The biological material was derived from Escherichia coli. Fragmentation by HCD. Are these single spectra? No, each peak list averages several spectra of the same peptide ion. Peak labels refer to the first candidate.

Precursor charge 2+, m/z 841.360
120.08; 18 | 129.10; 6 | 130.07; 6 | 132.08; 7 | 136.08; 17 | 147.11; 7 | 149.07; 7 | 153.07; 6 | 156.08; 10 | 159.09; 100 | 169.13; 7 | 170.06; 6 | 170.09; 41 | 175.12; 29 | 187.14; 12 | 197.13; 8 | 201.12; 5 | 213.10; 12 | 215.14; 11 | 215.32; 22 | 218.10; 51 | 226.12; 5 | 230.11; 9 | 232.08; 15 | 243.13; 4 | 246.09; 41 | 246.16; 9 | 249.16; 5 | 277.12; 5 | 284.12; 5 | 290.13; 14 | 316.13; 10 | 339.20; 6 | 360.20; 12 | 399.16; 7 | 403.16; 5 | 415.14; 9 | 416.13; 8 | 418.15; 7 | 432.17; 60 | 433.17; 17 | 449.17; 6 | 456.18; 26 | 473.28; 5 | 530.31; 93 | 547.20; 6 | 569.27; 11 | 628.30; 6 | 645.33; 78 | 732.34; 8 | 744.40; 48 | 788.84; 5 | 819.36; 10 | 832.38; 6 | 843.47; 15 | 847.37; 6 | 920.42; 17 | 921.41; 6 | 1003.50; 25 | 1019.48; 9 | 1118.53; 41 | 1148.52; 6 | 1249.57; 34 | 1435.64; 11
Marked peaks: imm. W at 159.09; y5 at 530.31; y6 at 645.33; y7 at 744.40; y10 at 1118.53; y11 at 1249.57; y1 at 175.12; y9 at 1003.50; y8 at 843.47; y3 at 360.20; y12 at 1435.64; b3-18 at 415.14; y2 at 246.16; b3-17 at 416.13; y6-17 at 628.30; int MWM at 449.17; y4 at 473.28
Matches:
- N[Deamidated]MWMDC[Carbamidomethyl]VVN[Deamidated]GINAR, probability 99%
Mods: deamidation on N1, carbamidomethylation on C6 and deamidation on N9
Calculated monoisotopic mass: 1680.7058 Da
Intensity explained: 47%
Source protein: Inducible ornithine decarboxylase (speF, P24169)
Species: Escherichia coli